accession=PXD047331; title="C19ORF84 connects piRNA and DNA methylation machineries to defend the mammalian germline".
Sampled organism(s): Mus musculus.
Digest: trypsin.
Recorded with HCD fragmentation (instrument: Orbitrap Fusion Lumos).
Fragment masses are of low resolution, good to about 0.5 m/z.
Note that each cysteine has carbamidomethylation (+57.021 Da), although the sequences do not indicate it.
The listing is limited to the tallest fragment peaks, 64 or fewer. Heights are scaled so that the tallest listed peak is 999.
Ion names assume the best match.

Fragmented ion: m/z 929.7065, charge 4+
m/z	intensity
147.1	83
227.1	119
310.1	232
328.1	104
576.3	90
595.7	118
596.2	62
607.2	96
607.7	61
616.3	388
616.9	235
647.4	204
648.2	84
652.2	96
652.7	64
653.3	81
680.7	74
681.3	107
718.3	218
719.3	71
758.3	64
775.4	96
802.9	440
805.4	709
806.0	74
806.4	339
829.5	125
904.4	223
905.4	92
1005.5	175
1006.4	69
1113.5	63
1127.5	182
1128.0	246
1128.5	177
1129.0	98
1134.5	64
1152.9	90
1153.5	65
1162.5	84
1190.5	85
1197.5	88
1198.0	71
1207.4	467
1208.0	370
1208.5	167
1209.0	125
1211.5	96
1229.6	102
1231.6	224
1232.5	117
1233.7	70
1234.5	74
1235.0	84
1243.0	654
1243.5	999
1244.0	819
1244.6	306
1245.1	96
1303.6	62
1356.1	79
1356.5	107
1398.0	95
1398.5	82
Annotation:
- 1243.5: b22++
- 805.4: y8+
- 616.3: y12++
- 1208.0: b21++
- 1128.0: b20++
- 1231.6: y12+
- 904.4: y9+
- 718.3: y7+
- 647.4: y6+
- 1005.5: y10+
- 227.1: b2-H2O+
- 595.7: b10++
- 1232.5: y12+ isotope
- 681.3: b12++
- 1356.5: b24++
- 905.4: y9+ isotope
- 576.3: y5+
- 1190.5: b10+
- 1162.5: a10+
- 648.2: y6+ isotope
- 147.1: y1+
- 719.3: y7+ isotope
- 1198.0: y23-H2O++
- 1006.4: y10+ isotope
- 1134.5: y11+
- 652.7: b11++
- 1303.6: b11+
Leading candidate: MLM(+15.99)DRPTQSNIGIQTVDHSLCAPETVSAATQTVK
ID confidence: low
Lower-ranked matches: M(+15.99)LMDRPTQSNIGIQTVDHSLCAPETVSAATQTVK (very low)
Measured neutral mass: 3714.797 Da